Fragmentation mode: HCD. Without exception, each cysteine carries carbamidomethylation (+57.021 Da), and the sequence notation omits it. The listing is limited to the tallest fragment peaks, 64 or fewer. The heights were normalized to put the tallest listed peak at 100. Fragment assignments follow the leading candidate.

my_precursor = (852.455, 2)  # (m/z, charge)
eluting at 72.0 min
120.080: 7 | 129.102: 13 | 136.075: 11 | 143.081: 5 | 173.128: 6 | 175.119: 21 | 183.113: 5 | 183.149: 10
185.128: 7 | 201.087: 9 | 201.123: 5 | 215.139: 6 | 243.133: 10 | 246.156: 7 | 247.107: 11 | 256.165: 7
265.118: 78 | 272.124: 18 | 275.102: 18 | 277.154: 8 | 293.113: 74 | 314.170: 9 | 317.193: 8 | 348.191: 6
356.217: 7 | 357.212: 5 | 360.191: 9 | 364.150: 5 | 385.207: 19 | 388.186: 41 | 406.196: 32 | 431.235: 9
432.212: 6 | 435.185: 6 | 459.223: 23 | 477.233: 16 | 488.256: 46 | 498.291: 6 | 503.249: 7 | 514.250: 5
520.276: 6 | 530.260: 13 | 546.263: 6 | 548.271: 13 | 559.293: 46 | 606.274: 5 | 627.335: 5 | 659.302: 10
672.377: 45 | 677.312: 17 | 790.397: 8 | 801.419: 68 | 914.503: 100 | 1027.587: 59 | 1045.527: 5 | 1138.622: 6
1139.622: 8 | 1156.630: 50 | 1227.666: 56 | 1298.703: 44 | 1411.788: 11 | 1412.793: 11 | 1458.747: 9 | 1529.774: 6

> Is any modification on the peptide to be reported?
No reportable modification.

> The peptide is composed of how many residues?
Length: 16 residues.

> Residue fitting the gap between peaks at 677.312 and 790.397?
Gap 113.085: leucine or isoleucine (L/I), residue mass 113.084.

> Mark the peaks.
[(175.119, "y1"), (246.156, "y2"), (317.193, "y3"), (431.235, "y4"), (488.256, "y5"), (559.293, "y6"), (672.377, "y7"), (801.419, "y8"), (914.503, "y9"), (1027.587, "y10"), (1156.630, "y11"), (1227.666, "y12"), (1298.703, "y13"), (1411.788, "y14"), (293.113, "b2"), (406.196, "b3"), (477.233, "b4"), (548.271, "b5"), (677.312, "b6"), (790.397, "b7"), (1458.747, "b14"), (1529.774, "b15"), (1138.622, "y11-18"), (275.102, "b2-18"), (388.186, "b3-18"), (459.223, "b4-18"), (530.260, "b5-18"), (659.302, "b6-18"), (265.118, "a2"), (520.276, "a5"), (143.081, "internal AA"), (185.128, "internal LA"), (201.087, "internal AE"), (215.139, "internal EI-28"), (243.133, "internal EI"), (256.165, "internal LAA"), (272.124, "internal AAE"), (277.154, "internal YL"), (314.170, "internal AEI"), (348.191, "internal YLA"), (356.217, "internal EIL"), (385.207, "internal LAAE"), (136.075, "imm. Y"), (1139.622, "y11-18+i"), (1412.793, "y14+i")]

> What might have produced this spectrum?
1) EYLAAEILELAGNAAR	confident

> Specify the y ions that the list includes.
y1, y2, y3, y4, y5, y6, y7, y8, y9, y10, y11, y12, y13 and y14.

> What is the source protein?
Core histone macro-H2A.2 (MACROH2A2, Q9P0M6), residues 54 to 69.

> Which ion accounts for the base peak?
m/z 914.503 corresponds to y9, i.e. the last 9 residues (LELAGNAAR), charge 1+.

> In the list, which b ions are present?
b2, b3, b4, b5, b6, b7, b14 and b15.